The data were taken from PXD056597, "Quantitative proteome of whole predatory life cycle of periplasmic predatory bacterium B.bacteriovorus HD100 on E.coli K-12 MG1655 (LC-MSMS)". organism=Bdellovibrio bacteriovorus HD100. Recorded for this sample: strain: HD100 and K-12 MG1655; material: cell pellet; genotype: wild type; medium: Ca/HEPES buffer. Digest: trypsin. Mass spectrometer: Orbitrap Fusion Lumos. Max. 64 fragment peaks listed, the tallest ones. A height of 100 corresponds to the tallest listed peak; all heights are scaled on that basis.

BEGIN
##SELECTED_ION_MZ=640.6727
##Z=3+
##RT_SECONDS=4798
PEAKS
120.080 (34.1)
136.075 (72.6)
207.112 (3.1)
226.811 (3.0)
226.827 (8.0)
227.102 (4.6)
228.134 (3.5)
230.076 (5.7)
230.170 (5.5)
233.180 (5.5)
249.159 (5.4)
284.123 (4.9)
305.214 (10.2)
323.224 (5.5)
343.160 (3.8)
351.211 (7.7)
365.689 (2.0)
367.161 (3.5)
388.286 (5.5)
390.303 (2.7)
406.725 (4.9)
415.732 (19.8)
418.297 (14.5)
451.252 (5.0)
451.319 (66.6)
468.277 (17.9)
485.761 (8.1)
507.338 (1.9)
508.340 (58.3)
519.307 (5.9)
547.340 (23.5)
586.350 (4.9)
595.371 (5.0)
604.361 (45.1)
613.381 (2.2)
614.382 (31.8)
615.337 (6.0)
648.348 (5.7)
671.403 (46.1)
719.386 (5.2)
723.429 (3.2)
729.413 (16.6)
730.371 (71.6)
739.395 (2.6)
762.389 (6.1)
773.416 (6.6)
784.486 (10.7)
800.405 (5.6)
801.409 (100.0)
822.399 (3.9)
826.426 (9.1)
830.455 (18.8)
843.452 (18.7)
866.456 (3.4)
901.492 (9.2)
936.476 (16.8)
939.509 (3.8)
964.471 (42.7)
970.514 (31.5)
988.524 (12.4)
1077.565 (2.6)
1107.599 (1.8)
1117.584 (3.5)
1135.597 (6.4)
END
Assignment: [+304.2071]-YFDAYLNDYK[+304.2071], probability 99%
Calculated mass: 1918.9962 Da
Intensity explained: 54%
Cleavages seen: 8 of 9
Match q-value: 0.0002
Protein's organism: Bdellovibrio bacteriovorus
Order taken from the database: F2-D3
Fragment annotation: 451.319 [y1], 614.382 [y2], 729.413 [y3], 843.452 [y4], 468.277 [b1], 730.371 [b3], 801.409 [b4], 964.471 [b5], 1077.565 [b6], 826.426 [y4-NH3], 939.509 [y5-NH3], 773.416 [a4], 936.476 [a5], 228.134 [internal LN], 230.076 [internal ND], 343.160 [internal LND], 120.080 [immonium F], 136.075 [immonium Y], 305.214 [intact tag]
Another precursor seems to contribute: [+304.2071]-LEGPEASFLYGK[+304.2071] [z=3] - 508.340 [y2], 547.340 [b2], 604.361 [b3], 671.403 [y3], 784.486 [y4], 830.455 [b5], 901.492 [b6], 988.524 [b7], 1135.597 [b8]